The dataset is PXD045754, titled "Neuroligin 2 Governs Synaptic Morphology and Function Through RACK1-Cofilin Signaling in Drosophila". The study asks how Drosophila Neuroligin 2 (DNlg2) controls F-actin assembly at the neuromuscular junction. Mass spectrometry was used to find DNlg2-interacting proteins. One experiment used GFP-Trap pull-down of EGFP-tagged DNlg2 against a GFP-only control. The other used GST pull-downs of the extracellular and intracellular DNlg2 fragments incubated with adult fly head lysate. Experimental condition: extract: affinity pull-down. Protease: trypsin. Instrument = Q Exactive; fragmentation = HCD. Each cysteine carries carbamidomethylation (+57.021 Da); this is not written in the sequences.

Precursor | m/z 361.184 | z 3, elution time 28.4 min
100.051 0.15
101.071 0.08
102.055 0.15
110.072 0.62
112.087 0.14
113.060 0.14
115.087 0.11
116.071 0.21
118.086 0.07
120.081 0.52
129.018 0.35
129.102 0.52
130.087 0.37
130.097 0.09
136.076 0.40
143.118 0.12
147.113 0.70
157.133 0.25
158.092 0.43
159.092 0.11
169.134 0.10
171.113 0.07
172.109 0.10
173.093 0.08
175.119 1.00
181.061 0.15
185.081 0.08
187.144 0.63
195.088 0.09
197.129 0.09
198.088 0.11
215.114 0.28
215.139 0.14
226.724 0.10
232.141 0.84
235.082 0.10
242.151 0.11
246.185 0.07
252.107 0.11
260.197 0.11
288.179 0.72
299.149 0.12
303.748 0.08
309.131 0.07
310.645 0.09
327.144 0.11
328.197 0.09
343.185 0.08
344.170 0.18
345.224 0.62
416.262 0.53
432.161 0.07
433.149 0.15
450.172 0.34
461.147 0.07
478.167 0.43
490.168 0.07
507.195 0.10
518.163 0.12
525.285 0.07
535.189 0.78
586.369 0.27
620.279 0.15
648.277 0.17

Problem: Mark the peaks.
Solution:
- y1, 175.12
- y2, 232.14
- b5-H2O, 535.19
- y3, 345.22
- imm H, 110.07
- y4, 416.26
- b4-H2O, 478.17
- y1-NH3, 158.09
- y2-NH3, 215.11
- y6, 586.37
- b6-H2O, 648.28
- a1, 102.06
- imm R-NH3, 112.09
- int GL-CO, 143.12
- int NH, 252.11
- int GLA, 242.15
- y3-NH3, 328.20
- int HG, 195.09
- int GL, 171.11
- int NHG, 309.13

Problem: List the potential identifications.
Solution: EDNHGLALGR (99%)

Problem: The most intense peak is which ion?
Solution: Identity of m/z 175.119: y1 - the last residue (R), charge 1+.

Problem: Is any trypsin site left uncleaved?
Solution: Zero.

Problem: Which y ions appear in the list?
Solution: y1, y2, y3, y4 and y6.

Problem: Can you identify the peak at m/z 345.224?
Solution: m/z 345.224 is due to y3, that is, the last 3 residues (LGR), charge 1+.